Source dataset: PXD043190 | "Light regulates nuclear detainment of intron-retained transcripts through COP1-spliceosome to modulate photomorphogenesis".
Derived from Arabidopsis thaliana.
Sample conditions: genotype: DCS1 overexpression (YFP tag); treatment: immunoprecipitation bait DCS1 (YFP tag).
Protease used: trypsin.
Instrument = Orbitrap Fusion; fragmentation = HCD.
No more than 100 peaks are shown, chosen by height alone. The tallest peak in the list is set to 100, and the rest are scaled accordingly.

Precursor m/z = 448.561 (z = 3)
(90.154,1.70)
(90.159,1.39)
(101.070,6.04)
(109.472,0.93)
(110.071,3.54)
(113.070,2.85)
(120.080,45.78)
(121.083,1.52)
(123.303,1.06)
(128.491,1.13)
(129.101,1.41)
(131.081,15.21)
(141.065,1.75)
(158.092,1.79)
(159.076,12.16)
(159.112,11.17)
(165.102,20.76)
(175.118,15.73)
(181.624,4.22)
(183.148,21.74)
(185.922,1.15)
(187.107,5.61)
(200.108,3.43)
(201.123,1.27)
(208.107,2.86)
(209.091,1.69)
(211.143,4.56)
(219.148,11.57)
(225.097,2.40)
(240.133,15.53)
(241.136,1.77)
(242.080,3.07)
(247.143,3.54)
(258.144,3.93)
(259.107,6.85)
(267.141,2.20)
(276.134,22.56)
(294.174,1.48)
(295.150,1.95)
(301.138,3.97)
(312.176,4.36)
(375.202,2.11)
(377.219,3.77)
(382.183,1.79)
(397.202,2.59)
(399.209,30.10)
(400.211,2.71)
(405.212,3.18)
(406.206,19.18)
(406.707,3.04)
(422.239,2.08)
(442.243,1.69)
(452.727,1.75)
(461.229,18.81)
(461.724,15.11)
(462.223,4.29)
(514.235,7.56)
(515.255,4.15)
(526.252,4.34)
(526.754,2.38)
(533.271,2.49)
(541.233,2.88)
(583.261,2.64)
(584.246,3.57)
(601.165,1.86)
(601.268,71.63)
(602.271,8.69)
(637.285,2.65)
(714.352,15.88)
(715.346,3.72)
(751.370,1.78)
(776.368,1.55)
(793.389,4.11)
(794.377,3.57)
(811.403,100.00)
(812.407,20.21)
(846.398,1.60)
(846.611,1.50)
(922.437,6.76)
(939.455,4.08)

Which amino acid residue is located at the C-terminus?
R (arginine).

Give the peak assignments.
y1 +R 175.118
y2 +H 312.176
y3 +S 399.209
y3(2+) 200.108
y4 +D 514.235
y5 +S 601.268
y5(2+) 301.138
y6 +I 714.352
y7 +P 811.403
y7(2+) 406.206
y8 +Q 939.455
b2 +AS 159.076
b3 +V 258.144
b4 +F 405.212
b5 +Q 533.271
y1-17 158.092
y2-17 295.150
y3-17 382.183
y5-18 583.261
y5-17 584.246
y7-18 793.389
y7-17 794.377
y7-18(2+) 397.202
y8-17 922.437
y8-18(2+) 461.229
y8-17(2+) 461.724
b2-18 141.065
b3-18 240.133
b5-18 515.255
a2 131.081
a4 377.219
int(SV-28) 159.112
int(PI-28) 183.148
int(SV) 187.107
int(IS) 201.123
int(PI) 211.143
int(VF-28) 219.148
int(SH) 225.097
int(VF) 247.143
int(FQ) 276.134
int(VFQ) 375.202
imm(Q) 101.070
imm(H) 110.071
imm(F) 120.080
imm(F) isotope 121.083
b3-18 isotope 241.136
y3 isotope 400.211
y7(2+) isotope 406.707
y8-17(2+) isotope 462.223
y5 isotope 602.271
y7 isotope 812.407

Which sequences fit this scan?
ASVFQPISDSHR (confidence 99%)